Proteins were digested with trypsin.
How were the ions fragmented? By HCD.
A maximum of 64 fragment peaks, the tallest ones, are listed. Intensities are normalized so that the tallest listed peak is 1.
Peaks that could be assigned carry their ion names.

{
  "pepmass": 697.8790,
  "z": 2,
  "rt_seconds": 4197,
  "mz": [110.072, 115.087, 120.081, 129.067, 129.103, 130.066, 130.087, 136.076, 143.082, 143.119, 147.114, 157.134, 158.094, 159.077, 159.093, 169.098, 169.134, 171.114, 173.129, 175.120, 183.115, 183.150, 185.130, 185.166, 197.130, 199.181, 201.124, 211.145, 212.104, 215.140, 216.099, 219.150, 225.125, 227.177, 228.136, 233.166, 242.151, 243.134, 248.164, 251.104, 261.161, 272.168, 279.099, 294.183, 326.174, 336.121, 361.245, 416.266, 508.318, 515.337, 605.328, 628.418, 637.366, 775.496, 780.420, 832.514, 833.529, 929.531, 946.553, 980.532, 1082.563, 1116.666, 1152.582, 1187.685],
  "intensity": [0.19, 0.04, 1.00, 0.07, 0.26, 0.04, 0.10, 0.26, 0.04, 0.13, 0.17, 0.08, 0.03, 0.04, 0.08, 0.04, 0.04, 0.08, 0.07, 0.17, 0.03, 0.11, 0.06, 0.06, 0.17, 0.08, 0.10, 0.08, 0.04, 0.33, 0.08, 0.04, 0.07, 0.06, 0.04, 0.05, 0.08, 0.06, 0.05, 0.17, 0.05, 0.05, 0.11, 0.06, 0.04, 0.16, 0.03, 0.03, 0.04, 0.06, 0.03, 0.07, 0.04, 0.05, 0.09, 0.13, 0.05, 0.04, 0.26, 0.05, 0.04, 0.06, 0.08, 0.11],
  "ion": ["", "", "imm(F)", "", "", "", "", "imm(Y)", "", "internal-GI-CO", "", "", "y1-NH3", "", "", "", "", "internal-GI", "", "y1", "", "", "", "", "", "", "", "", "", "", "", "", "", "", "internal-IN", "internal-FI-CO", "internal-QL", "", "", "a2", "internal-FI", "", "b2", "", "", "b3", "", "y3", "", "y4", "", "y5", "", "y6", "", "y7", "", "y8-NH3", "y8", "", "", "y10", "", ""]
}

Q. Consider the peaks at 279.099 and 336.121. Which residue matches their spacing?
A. Gap of 57.022 observed, consistent with residue mass 57.021 for glycine (G).

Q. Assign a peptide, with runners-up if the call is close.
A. DYGINGFIVQLR, probability 0.90

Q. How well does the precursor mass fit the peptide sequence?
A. Calculated m/z 697.8750 implies an error of +5.8 ppm.

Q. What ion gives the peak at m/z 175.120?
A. What appears at m/z 175.120 is y1, namely the last residue (R), charge 1+.

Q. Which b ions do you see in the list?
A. b2 and b3.

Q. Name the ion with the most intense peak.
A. Ion: imm(F). m/z: 120.081. Corresponds to the immonium ion of phenylalanine.